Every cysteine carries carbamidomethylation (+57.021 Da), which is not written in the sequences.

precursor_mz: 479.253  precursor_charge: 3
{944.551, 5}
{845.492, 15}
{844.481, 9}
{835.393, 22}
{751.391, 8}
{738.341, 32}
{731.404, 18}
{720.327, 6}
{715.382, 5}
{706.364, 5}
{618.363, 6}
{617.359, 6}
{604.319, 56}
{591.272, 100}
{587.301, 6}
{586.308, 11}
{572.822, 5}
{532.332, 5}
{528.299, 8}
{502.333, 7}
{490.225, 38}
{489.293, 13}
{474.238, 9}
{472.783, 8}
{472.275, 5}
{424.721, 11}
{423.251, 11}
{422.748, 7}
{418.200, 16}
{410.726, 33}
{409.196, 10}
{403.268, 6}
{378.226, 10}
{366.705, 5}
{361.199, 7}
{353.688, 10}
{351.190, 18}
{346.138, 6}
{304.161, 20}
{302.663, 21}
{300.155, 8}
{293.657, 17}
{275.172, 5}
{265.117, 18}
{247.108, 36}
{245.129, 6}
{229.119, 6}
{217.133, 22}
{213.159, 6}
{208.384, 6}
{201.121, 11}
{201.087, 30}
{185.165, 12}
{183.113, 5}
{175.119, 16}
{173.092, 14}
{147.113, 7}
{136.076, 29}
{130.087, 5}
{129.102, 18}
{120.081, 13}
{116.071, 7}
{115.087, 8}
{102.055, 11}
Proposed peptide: EYAEVLNDVKQK
How sure: high
Modified residues: none | Formula: C63H102N16O22 | Theoretical neutral mass: 1434.7355 Da | Intensity explained: 17% | Observed mass: 1434.737 Da | Residues whose order the peaks leave open: E1-V5
What each peak is: 147.113 (y1), 275.172 (y2), 403.268 (y3), 502.333 (y4), 617.359 (y5), 731.404 (y6), 844.481 (y7), 422.748 (y7++), 129.102 (y1-H2O), 130.087 (y1-NH3), 346.138 (b3-H2O), 102.055 (a1), 265.117 (a2), 136.076 (Imm-Y)
Probable co-eluting peptide: RFGKDPFTGEER, charge 3, m/z 480.24; its peaks: 175.119 (y1), 304.161 (y2), 361.199 (b3), 489.293 (b4), 490.225 (y4), 591.272 (y5), 604.319 (b5), 738.341 (y6), 835.393 (y7)

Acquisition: The sample under study is from Burkholderia sp. H5.7(2011). Sample details: strain: SRS-46; genome: SAMN08567954; material: cells; treatment: uranyl nitrate; dose: 1000 µM uranium; time: 1 day; medium: 4 M medium with 0.04% yeast extract. Digestion was done with trypsin. Analysis was carried out on Q Exactive.